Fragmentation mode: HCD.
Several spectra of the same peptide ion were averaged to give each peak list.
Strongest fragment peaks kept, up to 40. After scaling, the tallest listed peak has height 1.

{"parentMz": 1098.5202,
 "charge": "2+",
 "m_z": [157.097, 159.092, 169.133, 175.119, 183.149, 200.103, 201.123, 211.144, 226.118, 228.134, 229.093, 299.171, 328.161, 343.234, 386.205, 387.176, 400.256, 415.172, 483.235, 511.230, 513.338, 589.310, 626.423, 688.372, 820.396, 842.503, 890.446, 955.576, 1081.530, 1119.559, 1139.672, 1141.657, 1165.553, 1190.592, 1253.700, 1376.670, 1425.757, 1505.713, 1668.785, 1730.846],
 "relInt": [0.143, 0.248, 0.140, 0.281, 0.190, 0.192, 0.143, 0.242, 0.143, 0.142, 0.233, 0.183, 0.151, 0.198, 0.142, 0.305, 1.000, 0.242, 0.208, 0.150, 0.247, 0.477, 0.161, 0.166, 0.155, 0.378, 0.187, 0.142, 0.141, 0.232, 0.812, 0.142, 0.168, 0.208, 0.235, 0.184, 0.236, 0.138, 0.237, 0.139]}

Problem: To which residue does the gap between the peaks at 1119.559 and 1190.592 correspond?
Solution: The gap amounts to 71.033; the matching residue is alanine (A) at residue mass 71.037.

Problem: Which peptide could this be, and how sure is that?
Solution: GGNWIYEWATQAMVWQQK
Conf.: very strong, 99%
Lower-ranked matches: none found

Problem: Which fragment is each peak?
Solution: 589.31 -> y4, 688.37 -> y5, 890.45 -> y7, 1119.56 -> y9, 1190.59 -> y10, 1376.67 -> y11, 1505.71 -> y12, 1668.79 -> y13, 229.09 -> b3, 415.17 -> b4, 386.21 -> y3-17, 511.23 -> b5-17, 387.18 -> a4, 159.09 -> immonium W

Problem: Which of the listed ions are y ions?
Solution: y4, y5, y7, y9, y10, y11, y12 and y13.

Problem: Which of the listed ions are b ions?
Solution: b3 and b4.